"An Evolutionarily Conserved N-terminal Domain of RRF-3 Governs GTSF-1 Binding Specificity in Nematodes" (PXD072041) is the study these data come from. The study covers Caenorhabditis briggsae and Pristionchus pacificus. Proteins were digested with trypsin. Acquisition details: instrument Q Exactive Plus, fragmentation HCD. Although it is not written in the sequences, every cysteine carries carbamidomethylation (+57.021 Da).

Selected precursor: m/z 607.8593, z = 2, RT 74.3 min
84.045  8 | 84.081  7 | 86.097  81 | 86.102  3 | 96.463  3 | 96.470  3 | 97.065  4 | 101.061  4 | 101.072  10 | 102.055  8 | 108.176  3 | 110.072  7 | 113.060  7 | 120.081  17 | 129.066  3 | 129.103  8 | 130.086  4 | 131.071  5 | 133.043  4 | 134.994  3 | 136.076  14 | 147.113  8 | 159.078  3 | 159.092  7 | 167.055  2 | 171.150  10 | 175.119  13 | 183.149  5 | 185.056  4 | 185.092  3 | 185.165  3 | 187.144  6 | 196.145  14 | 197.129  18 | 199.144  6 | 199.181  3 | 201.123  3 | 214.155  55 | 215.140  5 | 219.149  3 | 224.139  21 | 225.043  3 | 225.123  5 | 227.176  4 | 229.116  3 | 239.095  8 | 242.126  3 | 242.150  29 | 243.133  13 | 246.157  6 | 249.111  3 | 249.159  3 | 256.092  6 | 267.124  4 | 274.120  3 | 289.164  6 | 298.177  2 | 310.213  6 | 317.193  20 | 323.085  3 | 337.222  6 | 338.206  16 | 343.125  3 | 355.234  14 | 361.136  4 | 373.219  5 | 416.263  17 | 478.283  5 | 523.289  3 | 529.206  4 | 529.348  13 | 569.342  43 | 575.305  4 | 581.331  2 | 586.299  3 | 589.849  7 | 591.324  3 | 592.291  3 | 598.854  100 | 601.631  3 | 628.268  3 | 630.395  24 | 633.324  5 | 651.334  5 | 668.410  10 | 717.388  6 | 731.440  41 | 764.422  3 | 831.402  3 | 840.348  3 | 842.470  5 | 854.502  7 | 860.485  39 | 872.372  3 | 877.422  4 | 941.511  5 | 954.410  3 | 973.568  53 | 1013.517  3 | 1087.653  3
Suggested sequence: QLLETTLVAAR [firm]
Modified residues: none
Formula: C53H95N15O17
Error: +0.8 ppm
Intensity explained: 63%
Bonds covered: 9 of 10
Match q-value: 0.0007
Protein: Gcn-1 (WBGene00092102, A0A2A6BR36)
Taxon: Pristionchus pacificus
Order not fixed by the main ion series: Q1-L2
Explained peaks:
m/z 175.119: y1 +R
m/z 246.157: y2 +A
m/z 317.193: y3 +A
m/z 416.263: y4 +V
m/z 529.348: y5 +L
m/z 630.395: y6 +T
m/z 731.440: y7 +T
m/z 860.485: y8 +E
m/z 973.568: y9 +L
m/z 242.150: b2 +QL
m/z 355.234: b3 +L
m/z 842.470: y8-H2O
m/z 478.283: y9-H2O(2+)
m/z 224.139: b2-H2O
m/z 225.123: b2-NH3
m/z 337.222: b3-H2O
m/z 338.206: b3-NH3
m/z 101.072: a1
m/z 214.155: a2
m/z 598.854: p-H2O(2+)
m/z 187.144: int. TL-CO
m/z 197.129: int. TL-H2O
m/z 199.181: int. LL-CO
m/z 215.140: int. TL
m/z 227.176: int. LL
m/z 243.133: int. LE
m/z 84.045: imm E-H2O
m/z 86.097: imm L/I
m/z 102.055: imm E